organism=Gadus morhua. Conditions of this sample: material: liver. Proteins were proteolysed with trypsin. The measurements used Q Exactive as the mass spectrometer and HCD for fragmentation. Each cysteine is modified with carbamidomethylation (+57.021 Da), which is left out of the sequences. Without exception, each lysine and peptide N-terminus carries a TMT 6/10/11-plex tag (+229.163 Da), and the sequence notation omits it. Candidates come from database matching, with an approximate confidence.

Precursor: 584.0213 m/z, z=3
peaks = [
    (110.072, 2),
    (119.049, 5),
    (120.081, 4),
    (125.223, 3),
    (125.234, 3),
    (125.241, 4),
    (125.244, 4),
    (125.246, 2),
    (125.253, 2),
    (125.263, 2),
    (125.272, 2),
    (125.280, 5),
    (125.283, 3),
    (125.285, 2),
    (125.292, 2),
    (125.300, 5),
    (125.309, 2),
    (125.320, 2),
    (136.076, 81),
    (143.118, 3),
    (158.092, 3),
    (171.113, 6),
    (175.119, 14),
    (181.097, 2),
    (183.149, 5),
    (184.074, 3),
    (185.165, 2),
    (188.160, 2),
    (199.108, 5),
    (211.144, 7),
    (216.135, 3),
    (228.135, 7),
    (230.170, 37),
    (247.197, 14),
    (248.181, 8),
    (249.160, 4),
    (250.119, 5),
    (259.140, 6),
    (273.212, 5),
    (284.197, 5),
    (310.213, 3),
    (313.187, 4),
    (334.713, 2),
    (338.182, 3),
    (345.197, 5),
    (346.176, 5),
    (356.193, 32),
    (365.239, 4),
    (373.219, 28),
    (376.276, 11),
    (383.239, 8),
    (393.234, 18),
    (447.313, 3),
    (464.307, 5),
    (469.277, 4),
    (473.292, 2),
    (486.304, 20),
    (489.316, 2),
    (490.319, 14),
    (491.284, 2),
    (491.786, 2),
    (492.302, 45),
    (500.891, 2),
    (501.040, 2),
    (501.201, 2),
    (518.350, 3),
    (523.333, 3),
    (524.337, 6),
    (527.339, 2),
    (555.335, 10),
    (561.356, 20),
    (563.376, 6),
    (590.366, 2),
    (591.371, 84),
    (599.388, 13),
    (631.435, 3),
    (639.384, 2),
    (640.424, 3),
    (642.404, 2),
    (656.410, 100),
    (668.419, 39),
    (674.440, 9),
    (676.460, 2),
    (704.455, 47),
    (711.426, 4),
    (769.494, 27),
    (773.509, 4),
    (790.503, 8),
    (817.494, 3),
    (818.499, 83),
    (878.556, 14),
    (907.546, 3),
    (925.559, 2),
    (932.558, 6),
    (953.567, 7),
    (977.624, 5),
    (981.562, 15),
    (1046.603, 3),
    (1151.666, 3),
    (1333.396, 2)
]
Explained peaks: 175.12 is y_1 +R | 373.22 is y_3 +PT | 486.30 is y_4 +L | 599.39 is y_5 +L | 656.41 is y_6 +G | 769.49 is y_7 +L | 932.56 is y_8 +Y | 1046.60 is y_9 +N | 393.23 is b_1 +Y | 492.30 is b_2 +V | 591.37 is b_3 +V | 704.46 is b_4 +L | 818.50 is b_5 +N | 981.56 is b_6 +Y | 1151.67 is b_8 +LG | 158.09 is y_1-NH3 | 259.14 is y_2-NH3 | 356.19 is y_3-NH3 | 469.28 is y_4-NH3 | 639.38 is y_6-NH3 | 365.24 is a_1 | 464.31 is a_2 | 563.38 is a_3 | 676.46 is a_4 | 790.50 is a_5 | 953.57 is a_6 | 143.12 is internal-LG-CO | 171.11 is internal-LG | 181.10 is internal-PT-H2O | 183.15 is internal-LP-CO | 199.11 is internal-PT | 211.14 is internal-LP | 228.14 is internal-LN | 284.20 is internal-LGL | 136.08 is immonium Y | 230.17 is tag ion
Leading candidate: YVVLNYLGLLPTR 99%
Mods: only the fixed ones | Chemical formula: C81[13C]4H137N18[15N]O20 | Mass error: +1.6 ppm | Intensity explained: 70% | Cleavages seen: 11 of 12 | Source protein: BCL2 like 13 (bcl2l13, A0A8C4ZWS8) | Taxon: Gadus morhua